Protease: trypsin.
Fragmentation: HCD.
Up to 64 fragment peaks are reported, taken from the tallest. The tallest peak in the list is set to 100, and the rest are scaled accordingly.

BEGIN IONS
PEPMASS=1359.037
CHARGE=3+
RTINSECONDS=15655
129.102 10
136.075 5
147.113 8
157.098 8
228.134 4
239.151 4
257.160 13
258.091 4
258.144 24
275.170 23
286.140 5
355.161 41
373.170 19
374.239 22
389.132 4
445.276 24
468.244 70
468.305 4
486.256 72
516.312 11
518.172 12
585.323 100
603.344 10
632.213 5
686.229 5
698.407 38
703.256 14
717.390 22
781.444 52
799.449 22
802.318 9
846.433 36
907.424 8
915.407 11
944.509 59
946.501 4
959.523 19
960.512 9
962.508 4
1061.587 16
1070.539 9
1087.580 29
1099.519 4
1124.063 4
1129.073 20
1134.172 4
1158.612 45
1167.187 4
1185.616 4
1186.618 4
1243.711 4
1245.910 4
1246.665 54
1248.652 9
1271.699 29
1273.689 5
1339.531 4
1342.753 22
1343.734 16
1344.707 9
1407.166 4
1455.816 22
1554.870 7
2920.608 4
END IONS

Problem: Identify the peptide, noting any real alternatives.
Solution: (carb)-LESLVLTYVNAISSGDLPC(cam)MENAVLALAQIENSAAVQK
Estimated probability: 99%

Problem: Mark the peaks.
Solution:
y1+: 147.113
y2+: 275.170
y3+: 374.239
y4+: 445.276
y5+: 516.312
y6+: 603.344
y7+: 717.390
y8+: 846.433
y9+: 959.523
y10+: 1087.580
y11+: 1158.612
y12+: 1271.699
y13+: 1342.753
y14+: 1455.816
y15+: 1554.870
y21++: 1129.073
y22++: 1185.616
b1+: 157.098
b2+: 286.140
b3+: 373.170
b4+: 486.256
b5+: 585.323
b6+: 698.407
b7+: 799.449
b8+: 962.508
b9+: 1061.587
b11+: 1246.665
y2-H2O+: 257.160
y10-NH3+: 1070.539
b3-H2O+: 355.161
b4-H2O+: 468.244
b7-H2O+: 781.444
b8-H2O+: 944.509
a1+: 129.102
a2+: 258.144
VQ internal: 228.134
PC(cam) internal: 258.091
PC(cam)M internal: 389.132
PC(cam)ME internal: 518.172
PC(cam)MEN internal: 632.213
PC(cam)MENA internal: 703.256
Y immonium: 136.075

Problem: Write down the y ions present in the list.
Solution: y1, y2, y3, y4, y5, y6, y7, y8, y9, y10, y11, y12, y13, y14, y15, y21 and y22.